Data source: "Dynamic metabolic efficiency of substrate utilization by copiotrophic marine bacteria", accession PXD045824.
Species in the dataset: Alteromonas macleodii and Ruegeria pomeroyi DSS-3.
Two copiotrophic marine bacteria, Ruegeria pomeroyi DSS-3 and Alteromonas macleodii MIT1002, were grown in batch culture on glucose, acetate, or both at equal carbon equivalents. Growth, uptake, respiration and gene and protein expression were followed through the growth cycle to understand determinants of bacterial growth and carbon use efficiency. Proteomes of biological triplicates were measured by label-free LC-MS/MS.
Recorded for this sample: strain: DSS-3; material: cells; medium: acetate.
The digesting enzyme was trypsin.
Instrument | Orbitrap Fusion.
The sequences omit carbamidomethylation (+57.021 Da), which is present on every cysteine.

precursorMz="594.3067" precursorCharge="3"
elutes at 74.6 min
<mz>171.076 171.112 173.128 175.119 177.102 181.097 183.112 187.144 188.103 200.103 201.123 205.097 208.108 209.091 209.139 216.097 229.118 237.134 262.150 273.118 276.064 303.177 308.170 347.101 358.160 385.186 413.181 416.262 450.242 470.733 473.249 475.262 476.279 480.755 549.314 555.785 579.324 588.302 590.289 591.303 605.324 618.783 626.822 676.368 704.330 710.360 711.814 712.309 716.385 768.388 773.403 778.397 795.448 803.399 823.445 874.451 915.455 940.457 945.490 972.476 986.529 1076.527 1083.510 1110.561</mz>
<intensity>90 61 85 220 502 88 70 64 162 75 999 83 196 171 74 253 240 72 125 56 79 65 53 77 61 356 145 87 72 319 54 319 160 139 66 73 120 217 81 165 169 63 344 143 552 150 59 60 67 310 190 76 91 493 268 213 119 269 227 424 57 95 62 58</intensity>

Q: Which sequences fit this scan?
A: QPGFVAAGLHVNDAQTR (confident)

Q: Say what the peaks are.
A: 171.112 = int. VA, 175.119 = y1, 177.102 = int. GF-CO, 200.103 = int. AQ, 205.097 = int. GF, 208.108 = b2-H2O, 209.091 = b2-NH3, 209.139 = int. HV-CO, 237.134 = int. HV, 308.170 = int. GLH, 413.181 = b4-NH3, 470.733 = y8²⁺, 475.262 = y4, 480.755 = b10-H2O²⁺, 555.785 = y10²⁺, 588.302 = prec-H2O³⁺, 590.289 = y5, 591.303 = y11²⁺, 626.822 = y12²⁺, 704.330 = y6, 710.360 = b8-H2O, 778.397 = y15²⁺, 803.399 = y7, 823.445 = b9-H2O, 940.457 = y8, 1110.561 = y10

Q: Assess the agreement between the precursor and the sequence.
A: Referenced to the computed m/z of 594.3078, the error is -1.9 ppm.